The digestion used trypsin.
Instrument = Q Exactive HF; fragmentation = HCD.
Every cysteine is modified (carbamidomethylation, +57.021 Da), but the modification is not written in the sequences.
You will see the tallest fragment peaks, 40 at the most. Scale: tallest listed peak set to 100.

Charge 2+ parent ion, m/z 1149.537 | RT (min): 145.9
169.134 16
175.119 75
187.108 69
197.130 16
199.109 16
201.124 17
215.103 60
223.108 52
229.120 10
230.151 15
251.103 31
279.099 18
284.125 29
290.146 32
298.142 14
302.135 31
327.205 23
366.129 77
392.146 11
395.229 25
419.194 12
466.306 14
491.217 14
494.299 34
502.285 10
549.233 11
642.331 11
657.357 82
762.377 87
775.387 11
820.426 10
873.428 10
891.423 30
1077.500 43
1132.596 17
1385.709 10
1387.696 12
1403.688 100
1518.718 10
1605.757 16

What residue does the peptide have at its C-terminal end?
Arginine (R)

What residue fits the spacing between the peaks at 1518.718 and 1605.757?
gap=87.039; residue=serine (S); residue mass=87.032

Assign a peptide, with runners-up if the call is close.
DVSYDLSDPTKWEPVFEDR
Probability: 0.99

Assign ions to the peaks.
175.119: y1; 290.146: y2; 762.377: y6; 891.423: y7; 1077.500: y8; 1403.688: y11; 1518.718: y12; 1605.757: y13; 215.103: b2; 302.135: b3; 549.233: y4-NH3; 284.125: b3-H2O; 187.108: a2; 169.134: int PV-CO; 197.130: int PV; 199.109: int PT; 201.124: int LS; 223.108: int SY-CO; 229.120: int DL; 230.151: int TK; 251.103: int SY; 279.099: int YD; 327.205: int PTK; 366.129: int SYD; 392.146: int FED; 491.217: int VFED

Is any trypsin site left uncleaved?
After K11; 1 in total.

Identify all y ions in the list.
y1, y2, y6, y7, y8, y11, y12 and y13.